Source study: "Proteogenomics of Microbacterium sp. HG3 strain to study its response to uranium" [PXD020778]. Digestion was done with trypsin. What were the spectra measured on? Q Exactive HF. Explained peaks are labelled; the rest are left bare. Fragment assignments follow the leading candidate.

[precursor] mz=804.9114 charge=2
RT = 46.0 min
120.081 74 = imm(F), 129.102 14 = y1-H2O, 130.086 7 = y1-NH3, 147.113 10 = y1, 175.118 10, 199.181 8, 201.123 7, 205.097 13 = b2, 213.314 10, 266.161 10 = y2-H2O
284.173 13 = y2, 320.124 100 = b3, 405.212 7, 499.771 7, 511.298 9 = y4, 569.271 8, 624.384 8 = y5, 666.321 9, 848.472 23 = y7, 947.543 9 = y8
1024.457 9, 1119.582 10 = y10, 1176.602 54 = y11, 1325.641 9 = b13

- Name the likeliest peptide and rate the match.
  {"FGDLGGDVSHLNLHK": 0.99}

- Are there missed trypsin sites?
  None.

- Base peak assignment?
  Identity of m/z 320.124: b3 - the first 3 residues (FGD), charge 1+.

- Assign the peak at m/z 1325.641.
  At m/z 1325.641 the ion is b13, which denotes the first 13 residues (FGDLGGDVSHLNL), charge 1+.

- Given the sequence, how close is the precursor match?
  The calculated value is m/z 804.9101, and the resulting error is +1.6 ppm.